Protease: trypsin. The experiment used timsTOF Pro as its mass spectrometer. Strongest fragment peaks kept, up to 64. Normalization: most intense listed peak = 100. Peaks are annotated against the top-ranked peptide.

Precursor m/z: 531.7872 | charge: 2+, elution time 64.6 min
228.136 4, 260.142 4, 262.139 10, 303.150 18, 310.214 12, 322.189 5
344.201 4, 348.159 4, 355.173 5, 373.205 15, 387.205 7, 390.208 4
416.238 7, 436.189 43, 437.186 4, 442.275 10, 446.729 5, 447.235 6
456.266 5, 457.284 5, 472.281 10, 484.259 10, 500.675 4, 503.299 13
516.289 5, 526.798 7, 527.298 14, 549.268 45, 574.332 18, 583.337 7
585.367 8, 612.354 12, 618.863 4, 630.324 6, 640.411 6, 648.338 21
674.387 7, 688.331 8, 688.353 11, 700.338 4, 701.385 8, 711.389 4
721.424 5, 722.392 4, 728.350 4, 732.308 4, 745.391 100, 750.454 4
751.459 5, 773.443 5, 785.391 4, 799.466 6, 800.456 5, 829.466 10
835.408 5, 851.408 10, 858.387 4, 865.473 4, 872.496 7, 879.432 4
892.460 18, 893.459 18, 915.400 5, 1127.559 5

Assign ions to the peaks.
262.139 y2; 436.189 y3; 549.268 y4; 648.338 y5; 745.391 y6; 373.205 y6++; 892.460 y7; 446.729 y7++; 630.324 y5-H2O; 728.350 y6-NH3; 456.266 b8-H2O++; 303.150 internal-C(pam)K; 310.214 internal-PVL; 387.205 internal-VLC(pam); 457.284 internal-IFPV; 484.259 internal-PVLC(pam); 612.354 internal-PVLC(pam)K; 893.459 y7 M+1

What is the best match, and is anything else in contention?
GIFPVLC(pam)KD (confidence 99%)

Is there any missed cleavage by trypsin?
1, on the C-terminal side of K8.

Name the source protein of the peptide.
Pyruvate kinase PKM (PKM, P14618), residues 468 to 476.

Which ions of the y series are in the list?
y2, y3, y4, y5, y6 and y7.

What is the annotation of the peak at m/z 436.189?
The annotation at m/z 436.189 is y3, which stands for the last 3 residues (CKD), charge 1+.